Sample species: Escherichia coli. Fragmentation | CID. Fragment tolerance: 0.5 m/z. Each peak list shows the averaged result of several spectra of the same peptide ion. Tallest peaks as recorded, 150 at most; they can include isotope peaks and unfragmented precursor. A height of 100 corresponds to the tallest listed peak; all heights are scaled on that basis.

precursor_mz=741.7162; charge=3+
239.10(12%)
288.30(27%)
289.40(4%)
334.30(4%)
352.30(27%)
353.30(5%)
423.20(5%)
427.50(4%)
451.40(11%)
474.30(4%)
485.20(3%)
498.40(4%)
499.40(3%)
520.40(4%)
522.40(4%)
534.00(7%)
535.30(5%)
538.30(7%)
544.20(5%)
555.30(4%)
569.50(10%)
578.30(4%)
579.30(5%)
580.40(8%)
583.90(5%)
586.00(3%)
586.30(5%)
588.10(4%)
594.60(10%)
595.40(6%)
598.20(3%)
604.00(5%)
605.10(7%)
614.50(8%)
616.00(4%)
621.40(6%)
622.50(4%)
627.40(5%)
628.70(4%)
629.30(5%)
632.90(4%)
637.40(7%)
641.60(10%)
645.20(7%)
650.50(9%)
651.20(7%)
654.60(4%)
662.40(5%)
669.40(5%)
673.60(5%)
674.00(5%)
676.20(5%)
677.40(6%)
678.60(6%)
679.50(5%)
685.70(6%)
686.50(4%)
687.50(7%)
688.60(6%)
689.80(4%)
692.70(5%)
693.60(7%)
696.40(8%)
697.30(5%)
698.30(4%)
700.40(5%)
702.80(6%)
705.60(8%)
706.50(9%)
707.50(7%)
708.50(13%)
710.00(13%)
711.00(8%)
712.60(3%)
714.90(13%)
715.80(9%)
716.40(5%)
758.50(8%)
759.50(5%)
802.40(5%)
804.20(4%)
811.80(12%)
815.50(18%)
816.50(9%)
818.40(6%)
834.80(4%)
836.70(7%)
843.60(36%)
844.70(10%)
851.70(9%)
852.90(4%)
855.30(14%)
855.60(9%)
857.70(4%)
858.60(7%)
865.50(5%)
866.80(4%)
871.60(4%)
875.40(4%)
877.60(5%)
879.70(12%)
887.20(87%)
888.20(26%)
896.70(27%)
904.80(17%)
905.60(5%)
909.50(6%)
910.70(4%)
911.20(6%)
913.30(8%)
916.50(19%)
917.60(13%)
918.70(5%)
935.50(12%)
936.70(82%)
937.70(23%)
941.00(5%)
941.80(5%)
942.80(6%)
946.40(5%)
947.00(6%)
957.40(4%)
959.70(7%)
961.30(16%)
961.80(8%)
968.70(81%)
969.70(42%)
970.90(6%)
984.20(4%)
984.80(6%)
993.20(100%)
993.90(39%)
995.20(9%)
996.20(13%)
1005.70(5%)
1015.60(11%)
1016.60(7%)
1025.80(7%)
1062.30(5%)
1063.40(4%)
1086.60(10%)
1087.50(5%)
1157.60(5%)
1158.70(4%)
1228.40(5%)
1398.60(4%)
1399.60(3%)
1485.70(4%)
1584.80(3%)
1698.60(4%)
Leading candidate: THLVSPAM[+15.9949]AAAAAVTGHFADIR
Match probability: 0.99
Formula: C97H155N29O29S
Intensity explained: 44%
Order not shown by the fragments: P6-A7, M8-A9, A19-D20, I21-R22
Matched peaks: b2 = 239.10, y2 = 288.30, b3-H2O = 334.30, b3 = 352.30, b3 isotope = 353.30, b4 = 451.40, y4 = 474.30, b5-H2O = 520.40, b5 = 538.30, b12 2+ = 569.50, y5 = 621.40, y13-H2O 2+ = 641.60, y13 2+ = 650.50, b7 = 706.50, y21 3+ = 708.50, y6 = 758.50, y7 = 815.50, y7 isotope = 816.50, y17 2+ = 843.60, y18 2+ = 887.20, y8 = 916.50, y8 isotope = 917.60, y19 2+ = 936.70, b20 2+ = 968.70, y20 2+ = 993.20, y9 = 1015.60, y9 isotope = 1016.60, y10 = 1086.60, y10 isotope = 1087.50, y11 = 1157.60, y11 isotope = 1158.70